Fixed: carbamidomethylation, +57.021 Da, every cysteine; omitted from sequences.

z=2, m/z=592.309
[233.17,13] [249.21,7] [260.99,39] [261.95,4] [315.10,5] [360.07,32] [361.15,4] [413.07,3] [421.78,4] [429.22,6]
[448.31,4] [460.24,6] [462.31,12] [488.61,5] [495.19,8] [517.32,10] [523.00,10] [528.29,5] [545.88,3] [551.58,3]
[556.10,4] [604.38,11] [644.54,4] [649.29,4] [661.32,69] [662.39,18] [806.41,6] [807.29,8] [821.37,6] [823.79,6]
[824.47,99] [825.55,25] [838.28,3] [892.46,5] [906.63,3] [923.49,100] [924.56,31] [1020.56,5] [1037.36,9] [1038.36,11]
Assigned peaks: 460.24 -> y4, 517.32 -> y5 +G, 604.38 -> y6 +S, 661.32 -> y7 +G, 824.47 -> y8 +Y, 923.49 -> y9 +V, 462.31 -> y9^2, 260.99 -> b2 +IF, 360.07 -> b3 +V, 523.00 -> b4 +Y, 838.28 -> b8, 1037.36 -> b10 +AQ, 806.41 -> y8-H2O, 807.29 -> y8-NH3, 649.29 -> b6-H2O, 821.37 -> b8-NH3, 892.46 -> b9-NH3, 1020.56 -> b10-NH3, 233.17 -> a2, 495.19 -> a4, 361.15 -> b3 isotope, 662.39 -> y7 isotope, 825.55 -> y8 isotope, 924.56 -> y9 isotope
Proposed peptide: IFVYGSGNAQK
Confidence in the match: 0.99
Competing matches: -
PTMs: none | Molecular formula: C54H82N14O16 | Calculated monoisotopic mass: 1182.6033 Da | Bond coverage: 8 of 10 | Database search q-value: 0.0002 | Taxon: Bacillus subtilis | Observed mass: 1182.603 Da | Residues whose order the peaks leave open: I1-F2, A9-Q10

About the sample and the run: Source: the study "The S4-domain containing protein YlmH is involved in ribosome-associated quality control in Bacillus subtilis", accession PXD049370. Sample organism: Bacillus subtilis subsp. subtilis str. 168. Digestion: trypsin. The mass spectrometer was Q Exactive Plus. Low-resolution MS/MS; allow 0.5 m/z on fragment masses.